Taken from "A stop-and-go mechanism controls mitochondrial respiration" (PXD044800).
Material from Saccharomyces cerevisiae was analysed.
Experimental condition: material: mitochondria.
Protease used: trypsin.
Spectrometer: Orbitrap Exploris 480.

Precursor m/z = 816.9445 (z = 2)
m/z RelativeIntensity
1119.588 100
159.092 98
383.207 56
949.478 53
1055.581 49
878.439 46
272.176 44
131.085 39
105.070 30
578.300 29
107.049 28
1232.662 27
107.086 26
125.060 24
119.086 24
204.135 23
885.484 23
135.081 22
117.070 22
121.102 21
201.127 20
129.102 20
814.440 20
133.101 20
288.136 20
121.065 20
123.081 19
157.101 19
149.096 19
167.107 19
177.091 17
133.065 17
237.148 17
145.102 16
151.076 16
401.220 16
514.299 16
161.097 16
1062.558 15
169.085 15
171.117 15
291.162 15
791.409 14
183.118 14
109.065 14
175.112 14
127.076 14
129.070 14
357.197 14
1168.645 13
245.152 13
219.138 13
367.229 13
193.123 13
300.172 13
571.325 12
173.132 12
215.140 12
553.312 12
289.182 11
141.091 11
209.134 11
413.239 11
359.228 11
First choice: ITWIGLASNVGM[+15.9949]AVGK
How sure: 99%
Alternatives: none
Modifications: oxidation on M12 | Formula: C73H121N19O21S | Calculated mass: 1631.8705 Da | Precursor error: +2.4 ppm | Explained intensity: 44% | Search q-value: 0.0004 | From protein: Mitochondrial metal transporter 2 (MMT2, Q08970) | Location: 132-147 | Precursor neutral mass: 1631.874 Da | Stretches of unproven order: I1-T2, N9-V10, G11-V14, G15-K16
Explained peaks:
- 129.10: y1-H2O
- 159.09: immonium W
- 204.14: y2
- 215.14: b2
- 383.21: b3-H2O
- 401.22: b3
- 514.30: b4
- 553.31: b5-H2O
- 571.33: b5
- 578.30: y6
- 791.41: y8
- 814.44: y9-CH4SO
- 878.44: y9
- 885.48: y10-CH4SO
- 949.48: y10
- 1055.58: b10
- 1062.56: y11
- 1119.59: y12
- 1232.66: y13